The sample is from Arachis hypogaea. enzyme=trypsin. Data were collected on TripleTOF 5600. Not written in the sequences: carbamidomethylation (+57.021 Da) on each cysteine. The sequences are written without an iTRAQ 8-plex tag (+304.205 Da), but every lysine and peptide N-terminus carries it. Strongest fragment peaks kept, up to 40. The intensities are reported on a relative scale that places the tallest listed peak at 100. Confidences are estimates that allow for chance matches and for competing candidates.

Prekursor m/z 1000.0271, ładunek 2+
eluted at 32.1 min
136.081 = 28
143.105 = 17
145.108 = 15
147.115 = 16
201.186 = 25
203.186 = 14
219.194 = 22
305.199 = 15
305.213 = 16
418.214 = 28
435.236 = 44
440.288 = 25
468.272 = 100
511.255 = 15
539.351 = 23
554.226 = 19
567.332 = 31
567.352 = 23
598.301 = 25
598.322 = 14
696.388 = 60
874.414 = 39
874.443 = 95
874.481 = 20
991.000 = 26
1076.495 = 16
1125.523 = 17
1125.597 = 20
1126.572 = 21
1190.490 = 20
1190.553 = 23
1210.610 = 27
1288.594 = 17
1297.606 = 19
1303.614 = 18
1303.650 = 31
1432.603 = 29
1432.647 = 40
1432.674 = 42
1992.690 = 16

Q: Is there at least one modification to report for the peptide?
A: No modifications to list.

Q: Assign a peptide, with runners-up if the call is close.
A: YVELNSDYIYPYR (prob. 0.99)

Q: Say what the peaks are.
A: 468.272: b1; 874.443: y6; 696.388: b3; 435.236: y3; 1432.674: y11; 418.214: y3-NH3; 991.000: precursor-H2O++; 440.288: a1; 598.301: y4; 1190.553: y9; 539.351: a2; 567.352: b2; 1303.614: y10; 1076.495: y8; 305.213: intact tag

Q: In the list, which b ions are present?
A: b1, b2 and b3.

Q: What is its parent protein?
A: Pyrophosphate--fructose 6-phosphate 1-phosphotransferase subunit beta (PFP-BETA, A0A444ZCU5), residues 140 to 152.

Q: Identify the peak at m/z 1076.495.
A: m/z 1076.495 is y8: the last 8 residues (SDYIYPYR), charge 1+.